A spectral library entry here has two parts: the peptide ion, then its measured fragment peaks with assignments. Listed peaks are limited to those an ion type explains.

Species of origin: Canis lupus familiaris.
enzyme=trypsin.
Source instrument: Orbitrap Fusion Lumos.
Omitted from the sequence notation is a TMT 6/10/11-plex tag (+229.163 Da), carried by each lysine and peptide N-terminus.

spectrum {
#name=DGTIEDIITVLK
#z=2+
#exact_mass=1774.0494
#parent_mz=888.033
Ion m/z,int,annotation
230.170,603,cleaved tag
345.198,339,b1
376.276,633,y1
475.272,128,a3
489.360,411,y2
503.266,324,b3
588.429,183,y3
616.348,152,b4
689.474,246,y4
745.394,222,b5
860.421,1000,b6
973.506,345,b7
1086.594,140,b8
}
Confidence in the match: high

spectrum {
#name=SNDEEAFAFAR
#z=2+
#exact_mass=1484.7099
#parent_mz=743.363
Ion m/z,int,annotation
120.080,503,imm. F
158.092,141,y1-NH3
175.118,560,y1
191.117,138,internal AF-CO
219.112,207,internal AF
229.129,189,y2-NH3
230.170,728,cleaved tag
317.203,143,b1
376.198,164,y3-NH3
431.245,84,b2
464.262,127,y4
546.272,534,b3
611.328,88,y5
675.315,253,b4
682.367,352,y6
776.362,145,a5
804.359,598,b5
811.411,272,y7
847.400,99,a6
875.395,1000,b6
940.454,684,y8
994.470,138,a7
1022.463,547,b7
1055.477,109,y9
1093.500,403,b8
1169.521,148,y10
1240.570,138,b9
1311.594,97,b10
}
Confidence in the match: high

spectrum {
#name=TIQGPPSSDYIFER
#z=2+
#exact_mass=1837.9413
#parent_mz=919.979
Ion m/z,int,annotation
136.075,124,imm. Y
175.119,426,y1
230.170,594,cleaved tag
277.119,77,internal FE
303.223,319,a1
331.218,884,b1
416.307,253,a2
426.292,87,b2-H2O
434.204,199,y3-NH3
444.302,547,b2
451.230,185,y3
484.204,151,internal PPSSD
544.365,134,a3
572.361,713,b3
629.383,631,b4
727.378,1000,y5
929.438,88,y7
1016.467,82,y8
1112.581,532,b9
1113.523,263,y9
1193.551,91,y10-NH3
1210.575,505,y10
1267.599,716,y11
1275.642,276,b10
1377.638,75,y12-H2O
1378.625,237,y12-NH3
1388.724,89,b11
1395.656,334,y12
1508.742,182,y13
}
Confidence in the match: high